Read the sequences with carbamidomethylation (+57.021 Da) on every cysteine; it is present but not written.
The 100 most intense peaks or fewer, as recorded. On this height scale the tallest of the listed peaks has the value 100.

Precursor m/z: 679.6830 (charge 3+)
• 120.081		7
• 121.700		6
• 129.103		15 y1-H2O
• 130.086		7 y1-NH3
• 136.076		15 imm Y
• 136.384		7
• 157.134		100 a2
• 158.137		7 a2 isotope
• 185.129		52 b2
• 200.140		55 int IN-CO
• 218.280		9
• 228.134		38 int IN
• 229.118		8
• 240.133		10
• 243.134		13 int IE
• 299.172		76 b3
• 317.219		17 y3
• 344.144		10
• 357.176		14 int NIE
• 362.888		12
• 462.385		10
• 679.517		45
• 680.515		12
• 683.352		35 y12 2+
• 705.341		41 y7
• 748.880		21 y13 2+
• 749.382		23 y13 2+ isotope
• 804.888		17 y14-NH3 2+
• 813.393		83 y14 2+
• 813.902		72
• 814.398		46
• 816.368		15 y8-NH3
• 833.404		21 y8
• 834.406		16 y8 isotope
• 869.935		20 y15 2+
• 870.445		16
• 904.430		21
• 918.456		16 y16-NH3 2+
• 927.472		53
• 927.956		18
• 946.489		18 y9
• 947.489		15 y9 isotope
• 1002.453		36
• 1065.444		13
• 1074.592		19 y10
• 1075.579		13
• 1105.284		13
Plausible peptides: {"AINIEMYQKLQGSEDGLK": "secure"}
Mods: none
Chemical formula: C88H145N23O30S
Calculated monoisotopic mass: 2036.0248 Da
Precursor error: +1.1 ppm
Cleavages seen: 10 of 17
Neutral mass: 2036.027 Da

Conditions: The specimen is from Homo sapiens. The protease here was trypsin. Dissociation method: HCD.